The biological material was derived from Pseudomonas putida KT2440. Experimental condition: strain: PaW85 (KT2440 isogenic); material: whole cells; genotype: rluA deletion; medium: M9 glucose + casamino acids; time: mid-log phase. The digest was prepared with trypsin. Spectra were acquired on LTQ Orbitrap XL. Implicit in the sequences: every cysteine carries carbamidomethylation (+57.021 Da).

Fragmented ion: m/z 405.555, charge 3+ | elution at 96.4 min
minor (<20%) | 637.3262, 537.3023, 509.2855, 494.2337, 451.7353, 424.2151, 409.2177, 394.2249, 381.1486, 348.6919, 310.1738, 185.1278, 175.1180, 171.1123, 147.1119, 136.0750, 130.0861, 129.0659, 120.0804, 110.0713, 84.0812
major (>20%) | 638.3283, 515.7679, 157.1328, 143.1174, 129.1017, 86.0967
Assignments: 147.1119 = y1 +K, 310.1738 = y2 +Y, 424.2151 = y3 +N, 537.3023 = y4 +I, 394.2249 = y6²⁺ +HL, 451.7353 = y7²⁺ +D, 515.7679 = y9²⁺ +GA, 185.1278 = b2 +AL, 129.1017 = y1-H2O, 130.0861 = y1-NH3, 157.1328 = a2, 129.0659 = int GA, 143.1174 = int LG-CO, 171.1123 = int LG, 381.1486 = int GADH, 84.0812 = K-NH3 immonium, 86.0967 = L/I immonium, 110.0713 = H immonium, 136.0750 = Y immonium
Proposed peptide: ALGADHLINYK, confident
Modified residues: none
Molecular formula: C55H87N15O16
Calculated mass: 1213.6455 Da
Share of listed intensity explained: 85%
Bonds covered: 7 of 10
Protein: Alcohol dehydrogenase, zinc-containing (PP_4760, Q88DR3)
Position in protein: 202-212
Protein's organism: Pseudomonas putida
Order not shown by the fragments: A1-L2, G3-A4, H6-L7